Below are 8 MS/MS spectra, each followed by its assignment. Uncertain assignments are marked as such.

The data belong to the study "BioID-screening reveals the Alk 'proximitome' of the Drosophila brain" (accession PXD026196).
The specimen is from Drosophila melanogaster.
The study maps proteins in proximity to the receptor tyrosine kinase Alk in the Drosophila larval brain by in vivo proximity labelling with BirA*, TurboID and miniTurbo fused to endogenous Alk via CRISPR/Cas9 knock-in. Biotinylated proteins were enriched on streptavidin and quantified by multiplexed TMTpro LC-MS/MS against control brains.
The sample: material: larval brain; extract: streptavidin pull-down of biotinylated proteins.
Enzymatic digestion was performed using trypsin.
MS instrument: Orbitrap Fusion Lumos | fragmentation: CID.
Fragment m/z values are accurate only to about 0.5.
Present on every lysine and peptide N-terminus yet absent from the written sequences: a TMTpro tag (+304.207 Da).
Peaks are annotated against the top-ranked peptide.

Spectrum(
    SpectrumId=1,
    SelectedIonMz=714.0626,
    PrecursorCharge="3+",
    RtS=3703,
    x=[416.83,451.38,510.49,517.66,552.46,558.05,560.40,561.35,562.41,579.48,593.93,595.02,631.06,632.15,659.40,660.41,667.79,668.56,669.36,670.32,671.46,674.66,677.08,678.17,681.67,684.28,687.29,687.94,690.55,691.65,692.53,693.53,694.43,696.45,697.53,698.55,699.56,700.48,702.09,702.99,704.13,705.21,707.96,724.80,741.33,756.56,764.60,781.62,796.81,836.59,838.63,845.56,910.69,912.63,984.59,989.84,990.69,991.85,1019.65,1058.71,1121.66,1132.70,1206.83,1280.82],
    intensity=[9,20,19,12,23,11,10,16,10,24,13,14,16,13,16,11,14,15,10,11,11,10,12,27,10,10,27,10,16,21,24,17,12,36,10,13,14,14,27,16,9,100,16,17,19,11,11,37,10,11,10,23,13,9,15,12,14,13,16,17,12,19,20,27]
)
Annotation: 416.83: b(5)++ | 451.38: y(1) | 561.35: b(8)++ or y(2)-H2O | 579.48: y(2) | 692.53: y(3) | 781.62: b(12)++ | 845.56: b(13)++ | 1019.65: y(6) | 1121.66: b(8)
Hits:
1. GHGLYMASPTEIQK | high
Calculated mass: 2139.1644 Da
Matched intensity: 17%
Cleavages seen: 5 of 13
Protein: Tomosyn, isoform C (Tomosyn, Q9VYK6)

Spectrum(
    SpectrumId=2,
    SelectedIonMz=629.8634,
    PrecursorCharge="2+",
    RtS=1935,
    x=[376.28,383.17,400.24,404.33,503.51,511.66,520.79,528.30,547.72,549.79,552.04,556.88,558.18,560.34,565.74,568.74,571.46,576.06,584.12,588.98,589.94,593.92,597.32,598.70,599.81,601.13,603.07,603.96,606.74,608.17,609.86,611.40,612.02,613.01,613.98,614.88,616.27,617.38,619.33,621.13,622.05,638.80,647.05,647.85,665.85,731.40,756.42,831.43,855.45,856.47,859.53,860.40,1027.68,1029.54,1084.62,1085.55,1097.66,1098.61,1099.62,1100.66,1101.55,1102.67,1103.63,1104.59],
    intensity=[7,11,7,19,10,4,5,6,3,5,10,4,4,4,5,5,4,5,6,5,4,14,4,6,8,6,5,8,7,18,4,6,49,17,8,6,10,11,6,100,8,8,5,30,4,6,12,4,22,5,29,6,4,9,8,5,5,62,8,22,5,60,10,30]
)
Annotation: 376.28: a(1) | 383.17: y(3)-NH3 | 400.24: y(3) | 404.33: b(1) | 503.51: b(2) | 528.30: y(4) | 617.38: b(3) | 621.13: parent-H2O++ | 731.40: b(4) | 756.42: y(6) | 855.45: y(7) | 856.47: y(7) isotope | 859.53: b(5) | 860.40: b(5) isotope | 1084.62: b(7) | 1085.55: b(7) isotope
Hits:
1. VVNNQPQR | moderate

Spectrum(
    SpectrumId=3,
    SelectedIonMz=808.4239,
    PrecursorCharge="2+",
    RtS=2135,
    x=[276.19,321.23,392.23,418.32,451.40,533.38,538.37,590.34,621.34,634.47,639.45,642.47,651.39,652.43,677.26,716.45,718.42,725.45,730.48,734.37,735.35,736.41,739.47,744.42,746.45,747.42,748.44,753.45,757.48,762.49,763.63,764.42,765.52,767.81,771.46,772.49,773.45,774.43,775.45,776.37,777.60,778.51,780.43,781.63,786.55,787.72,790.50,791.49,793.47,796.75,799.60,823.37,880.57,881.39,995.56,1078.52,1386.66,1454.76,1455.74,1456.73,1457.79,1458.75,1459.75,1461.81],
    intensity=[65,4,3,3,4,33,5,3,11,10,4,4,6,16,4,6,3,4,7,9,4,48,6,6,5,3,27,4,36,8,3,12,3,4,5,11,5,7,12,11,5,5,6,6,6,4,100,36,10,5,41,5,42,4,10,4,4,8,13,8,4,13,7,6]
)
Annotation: 392.23: b(1) | 451.40: y(1) | 538.37: y(2) | 621.34: b(3) | 639.45: y(3) | 718.42: b(4)-H2O | 736.41: b(4) | 775.45: b(5)-H2O | 793.47: b(5) | 799.60: parent-H2O++ | 880.57: y(6) | 881.39: y(6) isotope | 995.56: y(7) | 1078.52: b(8)
Hits:
1. SNDDGPSTSK | high
Calculated mass: 1614.8346 Da
Matched intensity: 26%
Cleavages seen: 7 of 9

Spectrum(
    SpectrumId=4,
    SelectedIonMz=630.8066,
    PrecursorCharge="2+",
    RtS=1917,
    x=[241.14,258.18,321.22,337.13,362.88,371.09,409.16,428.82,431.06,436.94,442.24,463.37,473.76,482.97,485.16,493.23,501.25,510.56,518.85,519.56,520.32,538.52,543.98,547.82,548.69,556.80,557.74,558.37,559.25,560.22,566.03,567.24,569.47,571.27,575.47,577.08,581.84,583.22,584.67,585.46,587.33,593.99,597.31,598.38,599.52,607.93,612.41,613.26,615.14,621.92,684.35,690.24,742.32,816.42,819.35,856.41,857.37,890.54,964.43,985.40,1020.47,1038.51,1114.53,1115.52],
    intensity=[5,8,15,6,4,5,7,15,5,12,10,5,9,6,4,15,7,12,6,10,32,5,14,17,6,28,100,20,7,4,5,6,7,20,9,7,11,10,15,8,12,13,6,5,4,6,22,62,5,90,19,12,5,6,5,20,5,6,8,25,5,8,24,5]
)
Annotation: 428.82: b(5)++ | 442.24: b(1) | 493.23: b(6)++ | 520.32: y(4) | 557.74: b(7)++ | 571.27: b(2) | 577.08: y(5) | 621.92: parent-H2O++ | 684.35: b(3) | 690.24: y(6) | 819.35: y(7) | 856.41: b(5) | 857.37: b(5) isotope | 985.40: b(6) | 1114.53: b(7) | 1115.52: b(7) isotope
Hits:
1. HELGDEEQ | high
Calculated mass: 1259.5955 Da
Matched intensity: 46%
Cleavages seen: 7 of 7
Protein: Rab GDP dissociation inhibitor (Gdi, Q9VLB7)

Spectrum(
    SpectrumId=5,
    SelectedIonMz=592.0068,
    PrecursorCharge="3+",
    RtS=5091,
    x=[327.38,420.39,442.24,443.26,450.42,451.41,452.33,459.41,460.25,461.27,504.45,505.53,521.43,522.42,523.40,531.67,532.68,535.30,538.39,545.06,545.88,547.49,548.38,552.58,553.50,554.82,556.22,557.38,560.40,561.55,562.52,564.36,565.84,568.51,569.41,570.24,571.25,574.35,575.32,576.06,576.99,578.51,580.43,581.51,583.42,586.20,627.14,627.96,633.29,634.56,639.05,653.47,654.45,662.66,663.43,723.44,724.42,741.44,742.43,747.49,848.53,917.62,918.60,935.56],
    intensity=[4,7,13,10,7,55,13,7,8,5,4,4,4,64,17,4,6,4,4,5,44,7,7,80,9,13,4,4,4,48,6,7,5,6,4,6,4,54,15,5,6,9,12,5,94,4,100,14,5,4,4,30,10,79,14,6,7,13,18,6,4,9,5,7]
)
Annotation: 451.41: y(1) | 452.33: y(1) isotope | 522.42: y(2) | 523.40: y(2) isotope | 535.30: b(2) | 552.58: b(7)-H2O++ | 561.55: b(7)++ | 627.14: b(8)++ | 634.56: b(3) | 653.47: y(3) | 654.45: y(3) isotope | 662.66: b(9)++ | 747.49: b(4) | 848.53: b(5) | 917.62: b(6)-H2O | 918.60: b(6)-H2O isotope | 935.56: b(6)
Hits:
1. ETVLTSWMAK | high
Calculated mass: 1772.9992 Da
Matched intensity: 51%
Cleavages seen: 8 of 9

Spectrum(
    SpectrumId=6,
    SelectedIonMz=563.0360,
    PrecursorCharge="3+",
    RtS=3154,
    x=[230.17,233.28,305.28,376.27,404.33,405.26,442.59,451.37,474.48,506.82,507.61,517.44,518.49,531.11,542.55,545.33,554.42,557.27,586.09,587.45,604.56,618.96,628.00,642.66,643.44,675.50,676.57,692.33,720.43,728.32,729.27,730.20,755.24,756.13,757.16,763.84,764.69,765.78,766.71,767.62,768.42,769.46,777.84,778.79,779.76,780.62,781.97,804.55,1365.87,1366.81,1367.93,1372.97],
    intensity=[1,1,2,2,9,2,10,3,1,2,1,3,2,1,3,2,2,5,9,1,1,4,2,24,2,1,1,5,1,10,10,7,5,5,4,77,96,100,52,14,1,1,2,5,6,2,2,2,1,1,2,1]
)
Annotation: 376.27: a(1) | 404.33: b(1) | 405.26: b(1) isotope | 442.59: y(2)++ | 451.37: y(1) | 517.44: b(2) | 542.55: y(4)++ | 557.27: parent-H2O+++ | 586.09: y(5)++ | 618.96: b(6)++ | 642.66: y(6)++ | 675.50: b(4) | 804.55: b(5)
Hits:
1. VLSAEKK | high
Calculated mass: 1686.0861 Da
Matched intensity: 16%
Cleavages seen: 6 of 6

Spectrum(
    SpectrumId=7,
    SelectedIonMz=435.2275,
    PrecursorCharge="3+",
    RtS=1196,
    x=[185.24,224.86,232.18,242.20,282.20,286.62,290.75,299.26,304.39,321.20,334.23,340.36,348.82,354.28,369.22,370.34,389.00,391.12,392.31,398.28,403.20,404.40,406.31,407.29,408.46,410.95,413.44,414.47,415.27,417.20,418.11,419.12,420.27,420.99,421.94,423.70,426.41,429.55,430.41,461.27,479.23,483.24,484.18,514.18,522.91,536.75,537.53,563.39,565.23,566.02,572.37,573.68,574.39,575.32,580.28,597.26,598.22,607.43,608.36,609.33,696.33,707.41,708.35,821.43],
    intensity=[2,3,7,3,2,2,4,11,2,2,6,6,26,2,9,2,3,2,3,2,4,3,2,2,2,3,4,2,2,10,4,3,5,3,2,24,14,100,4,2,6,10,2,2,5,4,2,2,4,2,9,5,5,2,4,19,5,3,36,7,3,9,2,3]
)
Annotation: 232.18: y(2) | 242.20: y(4)++ | 299.26: y(5)++ | 348.82: y(6)++ | 354.28: b(4)++ | 369.22: y(3) | 370.34: y(3) isotope | 392.31: b(1) | 429.55: parent-H2O+++ | 479.23: b(2) | 483.24: y(4) | 484.18: y(4) isotope | 536.75: b(7)++ | 597.26: y(5) | 598.22: y(5) isotope | 608.36: b(3) | 609.33: b(3) isotope | 696.33: y(6) | 707.41: b(4) | 708.35: b(4) isotope | 821.43: b(5)
Hits:
1. SSEVNNHGR | very high
Calculated mass: 1302.6601 Da
Matched intensity: 61%
Cleavages seen: 7 of 8
Protein: Arginine and glutamate-rich protein 1 (Arglu1, Q9VL63)

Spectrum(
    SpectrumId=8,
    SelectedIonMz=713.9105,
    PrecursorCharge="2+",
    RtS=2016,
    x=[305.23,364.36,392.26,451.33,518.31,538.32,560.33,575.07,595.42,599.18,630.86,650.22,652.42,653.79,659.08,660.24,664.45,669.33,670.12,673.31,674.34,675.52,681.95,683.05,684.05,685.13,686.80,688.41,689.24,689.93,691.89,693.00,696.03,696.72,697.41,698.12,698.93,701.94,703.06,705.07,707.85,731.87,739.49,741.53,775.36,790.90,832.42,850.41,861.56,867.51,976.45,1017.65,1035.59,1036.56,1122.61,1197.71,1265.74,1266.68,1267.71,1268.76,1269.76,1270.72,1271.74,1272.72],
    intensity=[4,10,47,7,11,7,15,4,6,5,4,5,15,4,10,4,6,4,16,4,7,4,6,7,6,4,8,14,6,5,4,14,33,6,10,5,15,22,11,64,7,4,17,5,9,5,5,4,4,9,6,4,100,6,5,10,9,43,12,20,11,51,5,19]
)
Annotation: 364.36: a(1) | 392.26: b(1) | 451.33: y(1) | 518.31: y(8)++ | 538.32: y(2) | 560.33: b(3) | 595.42: y(3) | 652.42: y(4) | 688.41: b(4) | 689.24: b(4) isotope | 705.07: parent-H2O++ | 739.49: y(5) | 775.36: b(5) | 832.42: b(6) | 850.41: y(6)-NH3 | 861.56: a(7) | 867.51: y(6) | 976.45: b(8) | 1017.65: y(8)-H2O | 1035.59: y(8) | 1036.56: y(8) isotope
Hits:
1. SPAQSGGSK | high
Calculated mass: 1425.8073 Da
Matched intensity: 45%
Cleavages seen: 7 of 8
Protein: Adenylyl cyclase-associated protein (capt, Q9VPX6)